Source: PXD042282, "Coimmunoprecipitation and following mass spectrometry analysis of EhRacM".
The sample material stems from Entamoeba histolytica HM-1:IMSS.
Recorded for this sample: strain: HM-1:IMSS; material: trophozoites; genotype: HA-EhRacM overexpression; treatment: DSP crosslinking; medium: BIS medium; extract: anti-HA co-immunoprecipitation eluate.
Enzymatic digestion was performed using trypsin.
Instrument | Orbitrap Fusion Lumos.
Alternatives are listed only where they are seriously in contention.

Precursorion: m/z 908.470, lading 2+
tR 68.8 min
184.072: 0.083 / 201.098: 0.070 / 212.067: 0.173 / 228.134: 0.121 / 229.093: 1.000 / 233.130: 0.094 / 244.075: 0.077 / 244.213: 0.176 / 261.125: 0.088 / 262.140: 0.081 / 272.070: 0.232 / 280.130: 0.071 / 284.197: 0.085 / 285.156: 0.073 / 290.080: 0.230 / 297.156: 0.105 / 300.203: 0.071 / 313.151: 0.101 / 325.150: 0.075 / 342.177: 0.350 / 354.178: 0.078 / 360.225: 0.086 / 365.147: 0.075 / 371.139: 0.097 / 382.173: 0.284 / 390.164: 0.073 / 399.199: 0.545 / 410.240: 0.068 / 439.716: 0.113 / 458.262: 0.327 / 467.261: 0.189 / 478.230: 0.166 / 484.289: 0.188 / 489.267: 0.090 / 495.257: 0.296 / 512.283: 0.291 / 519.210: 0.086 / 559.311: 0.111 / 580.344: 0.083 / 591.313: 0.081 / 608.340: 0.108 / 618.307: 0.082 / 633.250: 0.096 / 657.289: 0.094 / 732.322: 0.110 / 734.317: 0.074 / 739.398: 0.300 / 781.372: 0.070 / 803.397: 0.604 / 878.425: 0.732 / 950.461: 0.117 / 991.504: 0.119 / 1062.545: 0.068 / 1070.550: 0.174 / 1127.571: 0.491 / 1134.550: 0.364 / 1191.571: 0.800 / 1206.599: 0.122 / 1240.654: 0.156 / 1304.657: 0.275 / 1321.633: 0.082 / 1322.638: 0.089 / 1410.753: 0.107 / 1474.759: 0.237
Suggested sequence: NNIGLIGPSFPM(+15.99)TPVDK
Conf.: 99%
Close rivals: none
Modified residues: oxidation on M12
Calculated monoisotopic mass: 1814.9237 Da
Explained intensity: 64%
Bonds covered: 11 of 16
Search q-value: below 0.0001
Protein: Acyl-coA synthetase, putative (EHI_131880, C4M5D7)
Position in protein: 873-889
Organism: Entamoeba histolytica
Neutral mass: 1814.925 Da
Residues whose order the peaks leave open: P8-S9, P11-M12, P14-V15, D16-K17
Peak annotations:
201.098  a2
212.067  b2-NH3
228.134  int NI
229.093  b2
262.140  y2
284.197  int IGL
285.156  int NIG
325.150  b3-NH3
342.177  b3
382.173  b4-NH3
399.199  b4
458.262  y4
484.289  a5
495.257  b5-NH3
512.283  b5
559.311  y5
608.340  b6-NH3
657.289  int PM(+15.99)TPVD
739.398  y7-CH4SO
803.397  y7
950.461  y8
1070.550  y10-CH4SO
1127.571  y11-CH4SO
1134.550  y10
1191.571  y11
1240.654  y12-CH4SO
1304.657  y12
1474.759  y14